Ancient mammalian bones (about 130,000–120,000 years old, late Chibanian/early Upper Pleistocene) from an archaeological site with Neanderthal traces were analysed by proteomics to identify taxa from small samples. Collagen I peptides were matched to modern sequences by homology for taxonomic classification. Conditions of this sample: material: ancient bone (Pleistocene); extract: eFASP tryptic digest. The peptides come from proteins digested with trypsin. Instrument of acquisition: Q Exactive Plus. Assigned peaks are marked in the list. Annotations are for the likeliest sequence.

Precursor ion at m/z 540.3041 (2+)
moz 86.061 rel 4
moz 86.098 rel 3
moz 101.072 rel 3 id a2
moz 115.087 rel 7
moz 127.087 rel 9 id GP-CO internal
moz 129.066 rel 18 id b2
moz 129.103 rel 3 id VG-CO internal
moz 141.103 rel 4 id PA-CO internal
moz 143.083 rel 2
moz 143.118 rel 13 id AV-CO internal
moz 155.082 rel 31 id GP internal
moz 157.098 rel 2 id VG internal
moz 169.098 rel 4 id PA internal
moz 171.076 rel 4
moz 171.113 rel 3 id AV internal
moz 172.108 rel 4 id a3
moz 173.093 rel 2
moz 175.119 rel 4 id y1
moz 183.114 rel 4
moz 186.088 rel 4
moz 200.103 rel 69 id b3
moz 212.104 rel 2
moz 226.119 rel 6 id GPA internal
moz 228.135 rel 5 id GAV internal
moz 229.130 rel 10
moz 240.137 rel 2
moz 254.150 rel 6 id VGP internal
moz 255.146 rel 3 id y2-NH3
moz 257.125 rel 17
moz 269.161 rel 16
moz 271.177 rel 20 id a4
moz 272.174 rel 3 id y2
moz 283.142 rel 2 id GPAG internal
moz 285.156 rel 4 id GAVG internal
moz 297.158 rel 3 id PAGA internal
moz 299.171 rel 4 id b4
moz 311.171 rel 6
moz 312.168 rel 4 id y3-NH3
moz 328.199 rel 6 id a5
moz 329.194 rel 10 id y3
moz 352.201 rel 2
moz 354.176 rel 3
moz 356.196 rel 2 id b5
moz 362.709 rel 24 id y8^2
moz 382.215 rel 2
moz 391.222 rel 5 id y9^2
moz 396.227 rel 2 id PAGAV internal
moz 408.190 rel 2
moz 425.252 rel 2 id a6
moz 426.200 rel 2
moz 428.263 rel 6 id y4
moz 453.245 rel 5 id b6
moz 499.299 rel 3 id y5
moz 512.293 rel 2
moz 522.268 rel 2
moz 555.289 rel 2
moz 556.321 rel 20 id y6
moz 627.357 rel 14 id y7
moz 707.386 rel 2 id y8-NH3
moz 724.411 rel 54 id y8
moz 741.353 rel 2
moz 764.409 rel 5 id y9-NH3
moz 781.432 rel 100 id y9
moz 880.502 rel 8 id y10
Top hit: AGAVGPAGAVGPR
Confidence: 99%
Modified residues: none | Chemical formula: C46H78N16O14 | Precursor mass error: +4.9 ppm | Matched intensity: 83% | Backbone bonds with an ion: 11 of 12 | Specificity: one end was not made by the enzyme | Order not shown by the fragments: A1-G2